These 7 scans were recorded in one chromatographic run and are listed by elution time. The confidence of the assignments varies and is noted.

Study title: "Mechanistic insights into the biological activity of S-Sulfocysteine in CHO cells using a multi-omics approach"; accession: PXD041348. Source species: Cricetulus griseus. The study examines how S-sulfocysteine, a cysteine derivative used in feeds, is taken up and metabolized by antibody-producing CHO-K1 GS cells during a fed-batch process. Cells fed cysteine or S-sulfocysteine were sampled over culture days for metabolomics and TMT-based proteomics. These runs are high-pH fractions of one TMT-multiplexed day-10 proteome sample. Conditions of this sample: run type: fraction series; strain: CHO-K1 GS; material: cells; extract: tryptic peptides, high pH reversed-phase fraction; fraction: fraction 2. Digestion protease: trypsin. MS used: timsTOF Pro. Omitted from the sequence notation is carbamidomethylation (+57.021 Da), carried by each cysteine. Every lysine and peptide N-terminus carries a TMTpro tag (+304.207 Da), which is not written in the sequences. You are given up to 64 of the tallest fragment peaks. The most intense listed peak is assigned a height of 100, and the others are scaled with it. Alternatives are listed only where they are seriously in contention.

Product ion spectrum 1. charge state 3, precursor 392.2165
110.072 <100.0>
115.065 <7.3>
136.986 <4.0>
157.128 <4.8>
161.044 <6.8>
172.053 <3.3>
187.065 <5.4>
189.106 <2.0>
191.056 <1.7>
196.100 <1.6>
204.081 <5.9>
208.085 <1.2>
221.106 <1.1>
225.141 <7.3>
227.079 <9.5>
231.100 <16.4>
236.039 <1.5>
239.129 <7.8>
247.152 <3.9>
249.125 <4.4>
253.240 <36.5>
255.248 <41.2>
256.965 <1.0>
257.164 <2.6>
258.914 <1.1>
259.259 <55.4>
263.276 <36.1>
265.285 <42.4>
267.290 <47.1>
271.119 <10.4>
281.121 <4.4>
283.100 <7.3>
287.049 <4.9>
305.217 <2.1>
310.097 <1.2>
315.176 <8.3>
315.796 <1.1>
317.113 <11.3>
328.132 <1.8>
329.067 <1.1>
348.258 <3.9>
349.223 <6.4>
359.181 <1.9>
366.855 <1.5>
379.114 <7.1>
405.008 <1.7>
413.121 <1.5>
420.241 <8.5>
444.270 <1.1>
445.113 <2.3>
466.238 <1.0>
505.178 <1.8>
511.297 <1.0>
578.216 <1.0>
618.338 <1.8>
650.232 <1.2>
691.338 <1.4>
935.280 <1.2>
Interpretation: DHCALVR (0.75) or other (0.25)
Marked peaks: 110.072 is Imm-H, 257.164 is y2-NH3, 305.217 is intact tag, 420.241 is b1, 618.338 is y5

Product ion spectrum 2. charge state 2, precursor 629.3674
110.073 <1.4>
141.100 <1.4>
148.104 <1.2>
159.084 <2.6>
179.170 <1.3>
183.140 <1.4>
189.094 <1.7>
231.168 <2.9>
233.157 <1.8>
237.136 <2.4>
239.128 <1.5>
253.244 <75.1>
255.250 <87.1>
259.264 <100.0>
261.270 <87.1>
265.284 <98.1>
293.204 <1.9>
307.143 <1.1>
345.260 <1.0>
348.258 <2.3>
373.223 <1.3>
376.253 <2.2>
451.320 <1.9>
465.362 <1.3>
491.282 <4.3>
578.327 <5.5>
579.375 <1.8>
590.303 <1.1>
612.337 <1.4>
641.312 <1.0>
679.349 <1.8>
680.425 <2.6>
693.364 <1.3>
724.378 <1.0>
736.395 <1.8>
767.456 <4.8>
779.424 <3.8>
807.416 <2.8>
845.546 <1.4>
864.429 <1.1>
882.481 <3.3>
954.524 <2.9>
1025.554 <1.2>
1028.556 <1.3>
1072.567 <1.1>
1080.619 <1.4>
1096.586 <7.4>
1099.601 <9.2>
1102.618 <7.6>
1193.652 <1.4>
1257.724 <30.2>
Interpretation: ADSTGAK (0.90)
Mass error: -1.5 ppm
Marked peaks: 348.258 is a1, 376.253 is b1, 451.320 is y1, 491.282 is b2, 579.375 is y3, 679.349 is b4, 680.425 is y4, 767.456 is y5, 779.424 is a6, 807.416 is b6, 882.481 is y6, 1257.724 is parent

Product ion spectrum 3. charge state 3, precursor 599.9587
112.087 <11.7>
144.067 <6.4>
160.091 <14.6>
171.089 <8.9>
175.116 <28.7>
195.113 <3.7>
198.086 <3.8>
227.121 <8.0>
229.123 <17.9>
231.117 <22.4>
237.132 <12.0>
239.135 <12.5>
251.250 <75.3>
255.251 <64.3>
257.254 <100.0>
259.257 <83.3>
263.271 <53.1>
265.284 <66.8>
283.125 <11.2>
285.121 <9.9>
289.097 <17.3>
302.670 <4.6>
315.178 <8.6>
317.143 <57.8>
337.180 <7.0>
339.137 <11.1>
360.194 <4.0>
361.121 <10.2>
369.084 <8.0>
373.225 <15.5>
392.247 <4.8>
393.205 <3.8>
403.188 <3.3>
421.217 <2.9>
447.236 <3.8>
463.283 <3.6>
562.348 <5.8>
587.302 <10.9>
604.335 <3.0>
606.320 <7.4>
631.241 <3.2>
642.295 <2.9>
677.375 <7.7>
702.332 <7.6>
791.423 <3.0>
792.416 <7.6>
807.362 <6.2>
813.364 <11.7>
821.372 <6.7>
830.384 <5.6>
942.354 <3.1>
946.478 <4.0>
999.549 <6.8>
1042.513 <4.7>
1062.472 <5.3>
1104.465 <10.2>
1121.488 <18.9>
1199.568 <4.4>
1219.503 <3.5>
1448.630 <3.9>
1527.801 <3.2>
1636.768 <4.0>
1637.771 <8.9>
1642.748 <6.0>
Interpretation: SAVDNCQDSWRR (0.90)
Mass error: -0.3 ppm
Marked peaks: 112.087 is Imm-R-NH3, 175.116 is y1, 302.670 is y4 2+, 392.247 is b1, 463.283 is b2, 562.348 is b3, 587.302 is y4-NH3, 604.335 is y4, 677.375 is b4, 702.332 is y5-NH3, 791.423 is b5, 830.384 is y6-NH3, 1062.472 is b7-NH3, 1104.465 is y8-NH3, 1121.488 is y8, 1219.503 is y9-NH3

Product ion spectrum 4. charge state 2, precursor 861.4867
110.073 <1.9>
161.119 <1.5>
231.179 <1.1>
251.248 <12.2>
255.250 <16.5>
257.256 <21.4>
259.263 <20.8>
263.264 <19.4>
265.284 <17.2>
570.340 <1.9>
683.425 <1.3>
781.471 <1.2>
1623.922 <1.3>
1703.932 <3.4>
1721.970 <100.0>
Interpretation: QHLEETTQK (0.90)
Mass error: -1.0 ppm
Marked peaks: 110.073 is Imm-H, 570.340 is b2, 683.425 is b3, 781.471 is y4, 1721.970 is parent

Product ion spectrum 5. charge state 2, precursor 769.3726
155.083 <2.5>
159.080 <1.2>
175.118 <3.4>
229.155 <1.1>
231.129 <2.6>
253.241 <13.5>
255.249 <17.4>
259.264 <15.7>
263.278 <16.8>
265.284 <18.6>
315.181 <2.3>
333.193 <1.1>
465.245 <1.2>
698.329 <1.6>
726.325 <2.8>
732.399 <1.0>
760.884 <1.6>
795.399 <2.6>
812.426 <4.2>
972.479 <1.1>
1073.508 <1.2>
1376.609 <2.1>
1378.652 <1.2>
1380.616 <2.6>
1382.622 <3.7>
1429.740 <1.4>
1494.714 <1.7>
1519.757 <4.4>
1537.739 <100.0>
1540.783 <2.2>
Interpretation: CTCPPGLSGER (0.90)
Mass error: -2.8 ppm; Protein's organism: Cricetulus griseus
Marked peaks: 175.118 is y1, 465.245 is b1, 698.329 is a3, 726.325 is b3, 795.399 is y8-NH3, 812.426 is y8, 1073.508 is y10, 1537.739 is parent

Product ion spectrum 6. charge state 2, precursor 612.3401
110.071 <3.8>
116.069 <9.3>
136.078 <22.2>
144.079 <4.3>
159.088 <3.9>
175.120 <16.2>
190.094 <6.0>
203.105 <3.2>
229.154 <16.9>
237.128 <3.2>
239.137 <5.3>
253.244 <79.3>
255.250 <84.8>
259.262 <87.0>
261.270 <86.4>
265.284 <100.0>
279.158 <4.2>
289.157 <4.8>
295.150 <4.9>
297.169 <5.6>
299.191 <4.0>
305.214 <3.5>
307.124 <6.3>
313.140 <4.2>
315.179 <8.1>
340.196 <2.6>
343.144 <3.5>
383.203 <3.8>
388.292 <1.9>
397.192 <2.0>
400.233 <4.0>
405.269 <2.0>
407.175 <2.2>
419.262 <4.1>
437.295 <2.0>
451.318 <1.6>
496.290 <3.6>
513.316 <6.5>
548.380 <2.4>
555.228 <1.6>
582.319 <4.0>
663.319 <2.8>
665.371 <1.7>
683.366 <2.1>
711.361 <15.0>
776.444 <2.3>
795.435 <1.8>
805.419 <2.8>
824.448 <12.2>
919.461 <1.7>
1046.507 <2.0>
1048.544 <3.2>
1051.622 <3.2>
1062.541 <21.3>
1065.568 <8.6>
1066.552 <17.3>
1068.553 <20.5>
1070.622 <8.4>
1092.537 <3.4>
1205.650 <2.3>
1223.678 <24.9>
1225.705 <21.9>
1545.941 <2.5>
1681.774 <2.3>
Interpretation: NYELPQR (0.90)
Mass error: +2.1 ppm; Protein's organism: Cricetulus griseus
Marked peaks: 136.078 is Imm-Y, 175.120 is y1, 305.214 is intact tag, 383.203 is y3-NH3, 400.233 is y3, 419.262 is b1, 496.290 is y4-NH3, 513.316 is y4, 582.319 is b2, 683.366 is a3, 711.361 is b3, 805.419 is y6, 824.448 is b4, 1223.678 is parent

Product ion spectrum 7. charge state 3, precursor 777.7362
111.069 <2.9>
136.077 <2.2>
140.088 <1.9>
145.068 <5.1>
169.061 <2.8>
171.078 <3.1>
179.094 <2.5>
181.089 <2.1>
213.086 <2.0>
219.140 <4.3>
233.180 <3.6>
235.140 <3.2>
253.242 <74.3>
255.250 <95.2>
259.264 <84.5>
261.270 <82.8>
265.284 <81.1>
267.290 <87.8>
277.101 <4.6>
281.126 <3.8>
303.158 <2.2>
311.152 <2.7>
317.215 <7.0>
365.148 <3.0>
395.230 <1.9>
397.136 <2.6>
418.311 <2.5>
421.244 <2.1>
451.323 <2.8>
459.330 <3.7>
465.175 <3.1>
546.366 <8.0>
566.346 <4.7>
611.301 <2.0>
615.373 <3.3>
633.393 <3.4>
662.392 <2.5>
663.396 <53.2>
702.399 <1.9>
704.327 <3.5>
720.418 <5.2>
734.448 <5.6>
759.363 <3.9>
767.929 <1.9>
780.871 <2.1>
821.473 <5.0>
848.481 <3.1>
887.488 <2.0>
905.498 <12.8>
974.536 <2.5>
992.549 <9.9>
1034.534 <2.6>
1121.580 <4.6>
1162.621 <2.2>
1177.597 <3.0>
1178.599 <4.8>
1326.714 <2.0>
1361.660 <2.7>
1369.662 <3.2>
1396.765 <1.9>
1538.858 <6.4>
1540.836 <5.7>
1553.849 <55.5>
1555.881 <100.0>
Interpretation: LQSSQGSEGSGTSSAPDK (0.90)
Mass error: +0.9 ppm
Marked peaks: 451.323 is y1, 546.366 is b2, 566.346 is y2, 615.373 is b3-H2O, 633.393 is b3, 663.396 is y3, 702.399 is b4-H2O, 720.418 is b4, 734.448 is y4, 821.473 is y5, 848.481 is b5, 887.488 is b6-H2O, 905.498 is b6, 974.536 is b7-H2O, 992.549 is b7, 1121.580 is b8, 1178.599 is b9